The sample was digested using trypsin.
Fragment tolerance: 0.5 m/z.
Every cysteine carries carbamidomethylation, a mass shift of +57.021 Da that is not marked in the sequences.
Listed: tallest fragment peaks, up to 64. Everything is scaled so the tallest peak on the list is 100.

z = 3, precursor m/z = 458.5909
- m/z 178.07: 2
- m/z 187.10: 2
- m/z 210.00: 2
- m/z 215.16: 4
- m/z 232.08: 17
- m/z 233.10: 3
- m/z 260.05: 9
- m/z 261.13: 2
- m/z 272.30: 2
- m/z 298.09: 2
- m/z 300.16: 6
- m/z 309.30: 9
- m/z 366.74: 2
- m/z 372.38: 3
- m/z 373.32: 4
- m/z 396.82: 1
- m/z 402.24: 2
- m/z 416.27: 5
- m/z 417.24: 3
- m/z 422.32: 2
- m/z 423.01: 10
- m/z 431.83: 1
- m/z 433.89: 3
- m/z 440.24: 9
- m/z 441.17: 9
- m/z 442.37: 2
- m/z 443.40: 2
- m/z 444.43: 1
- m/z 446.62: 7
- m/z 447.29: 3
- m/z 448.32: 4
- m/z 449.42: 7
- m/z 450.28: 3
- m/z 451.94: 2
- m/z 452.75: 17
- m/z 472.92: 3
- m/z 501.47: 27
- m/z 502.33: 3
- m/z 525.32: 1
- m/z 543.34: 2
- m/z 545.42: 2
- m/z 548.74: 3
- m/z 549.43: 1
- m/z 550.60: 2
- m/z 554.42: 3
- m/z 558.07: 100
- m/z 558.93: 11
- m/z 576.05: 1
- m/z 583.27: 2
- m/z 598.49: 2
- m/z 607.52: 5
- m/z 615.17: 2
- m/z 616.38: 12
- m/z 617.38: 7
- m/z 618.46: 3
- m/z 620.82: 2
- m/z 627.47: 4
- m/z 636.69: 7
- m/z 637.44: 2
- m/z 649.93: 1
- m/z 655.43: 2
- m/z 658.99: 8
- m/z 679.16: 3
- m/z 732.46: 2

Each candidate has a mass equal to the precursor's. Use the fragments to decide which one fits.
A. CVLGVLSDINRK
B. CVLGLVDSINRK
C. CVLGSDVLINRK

B

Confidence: 99%
Peak assignments: 232.08: a2, 260.05: b2, 309.30: y5++, 373.32: b3, 416.27: y7++, 423.01: b8++, 452.75: precursor-H2O+++, 472.92: y8++, 501.47: y9++, 558.07: y10++, 607.52: y11++